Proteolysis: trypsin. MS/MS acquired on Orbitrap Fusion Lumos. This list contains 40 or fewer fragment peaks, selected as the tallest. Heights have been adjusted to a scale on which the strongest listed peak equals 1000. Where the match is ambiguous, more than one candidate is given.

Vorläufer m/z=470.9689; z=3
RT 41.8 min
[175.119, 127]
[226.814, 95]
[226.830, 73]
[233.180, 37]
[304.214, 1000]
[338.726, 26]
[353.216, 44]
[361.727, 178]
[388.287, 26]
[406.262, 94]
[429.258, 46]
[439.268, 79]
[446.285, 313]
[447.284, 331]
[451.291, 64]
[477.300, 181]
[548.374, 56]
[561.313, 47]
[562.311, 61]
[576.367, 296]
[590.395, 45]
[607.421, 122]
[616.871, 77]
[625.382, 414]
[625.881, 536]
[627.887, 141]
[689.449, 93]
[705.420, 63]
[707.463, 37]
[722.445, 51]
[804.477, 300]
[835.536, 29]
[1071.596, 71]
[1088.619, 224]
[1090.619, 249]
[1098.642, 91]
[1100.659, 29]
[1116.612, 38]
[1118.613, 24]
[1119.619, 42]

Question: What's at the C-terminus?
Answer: Arginine, written R.

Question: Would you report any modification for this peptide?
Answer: Yes, the peptide has a TMTpro tag on the N-terminus, deamidation on N5 and a TMTpro tag on K6.

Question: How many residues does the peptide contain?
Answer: The peptide is 7 residues long.

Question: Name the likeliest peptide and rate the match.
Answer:
#1 [+304.2071]-TAVIN[+0.9840]K[+304.2071]R - 0.99

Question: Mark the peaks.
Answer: 175.119 y1, 304.214 y2 2+, 353.216 y3-NH3 2+, 361.727 y3 2+, 406.262 b1, 477.300 b2, 548.374 a3, 576.367 b3, 590.395 y2-NH3, 607.421 y2, 689.449 b4, 705.420 y3-NH3, 722.445 y3, 804.477 b5, 835.536 y4